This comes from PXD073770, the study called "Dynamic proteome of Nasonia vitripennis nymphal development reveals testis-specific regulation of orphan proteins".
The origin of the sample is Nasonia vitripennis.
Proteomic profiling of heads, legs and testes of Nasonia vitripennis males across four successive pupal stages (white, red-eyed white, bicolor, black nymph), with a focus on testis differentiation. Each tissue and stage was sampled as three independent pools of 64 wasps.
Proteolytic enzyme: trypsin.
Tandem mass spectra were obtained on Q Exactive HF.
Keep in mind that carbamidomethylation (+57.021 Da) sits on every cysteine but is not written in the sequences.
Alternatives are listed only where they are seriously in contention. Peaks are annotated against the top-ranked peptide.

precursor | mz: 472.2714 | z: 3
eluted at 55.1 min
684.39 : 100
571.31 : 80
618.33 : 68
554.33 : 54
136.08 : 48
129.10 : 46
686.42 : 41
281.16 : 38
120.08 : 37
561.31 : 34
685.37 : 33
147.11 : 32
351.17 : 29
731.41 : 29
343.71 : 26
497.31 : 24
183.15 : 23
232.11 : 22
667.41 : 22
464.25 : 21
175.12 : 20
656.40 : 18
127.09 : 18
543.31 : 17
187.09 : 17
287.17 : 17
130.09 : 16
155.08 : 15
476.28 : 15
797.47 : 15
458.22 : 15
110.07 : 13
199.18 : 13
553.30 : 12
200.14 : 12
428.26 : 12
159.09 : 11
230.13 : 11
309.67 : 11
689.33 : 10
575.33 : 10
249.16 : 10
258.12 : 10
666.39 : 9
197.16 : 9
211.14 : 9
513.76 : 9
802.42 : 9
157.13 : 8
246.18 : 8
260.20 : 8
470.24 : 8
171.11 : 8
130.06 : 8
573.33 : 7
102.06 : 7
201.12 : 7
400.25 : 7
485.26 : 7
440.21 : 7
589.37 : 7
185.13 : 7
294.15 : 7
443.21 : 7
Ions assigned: y(1) +K at 147.11, y(2) +M[Oxidation] at 294.15, y(3) +G at 351.17, y(4) +L at 464.25, y(5) +P at 561.31, y(5)++ at 281.16, y(6) +G at 618.33, y(6)++ at 309.67, y(7) +L at 731.41, b(2) +KA at 200.14, b(4) +EE at 458.22, b(5) +I at 571.31, b(6) +L at 684.39, b(7) +L at 797.47, b(9)++ +GP at 476.28, y(1)-H2O at 129.10, y(1)-NH3 at 130.09, y(3)-CH4SO at 287.17, y(4)-CH4SO at 400.25, y(5)-CH4SO at 497.31, y(5)-CH4SO++ at 249.16, y(6)-CH4SO at 554.33, y(7)-CH4SO at 667.41, b(4)-H2O at 440.21, b(5)-H2O at 553.30, b(6)-H2O at 666.39, a(5) at 543.31, a(6) at 656.40, GP-CO internal at 127.09, GP internal at 155.08, LG internal at 171.11, PL-CO internal at 183.15, PL internal at 211.14, AEEI internal at 443.21, EEIL internal at 485.26, imm(E) at 102.06
Suggested sequence: KAEEILLGPLGM[Oxidation]K - high
Elemental formula: C63H111N15O19S
Error: +1.6 ppm
Cleavages seen: 10 of 12